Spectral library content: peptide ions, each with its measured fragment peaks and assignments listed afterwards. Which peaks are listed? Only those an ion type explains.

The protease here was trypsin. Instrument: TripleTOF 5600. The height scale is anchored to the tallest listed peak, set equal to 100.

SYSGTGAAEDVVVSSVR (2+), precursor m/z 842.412
175.119[2%] y1
223.110[5%] a2
338.138[4%] b3
361.217[3%] y3
448.252[21%] y4
478.193[4%] b5-H2O
496.198[4%] b5
547.318[16%] y5
606.261[7%] b7-H2O
646.393[8%] y6
677.282[6%] b8-H2O
717.360[7%] y15^2+
745.463[9%] y7
833.402[9%] prec-H2O^2+
860.471[14%] y8
989.529[13%] y9
1020.411[4%] b11-H2O
1038.445[3%] b11
1060.563[27%] y10
1131.620[8%] y11
1188.621[23%] y12
1236.597[5%] b13
1271.664[2%] y13-H2O
1289.645[7%] y13
1346.667[4%] y14
1433.737[6%] y15
1683.819[100%] prec
Reliability: 99%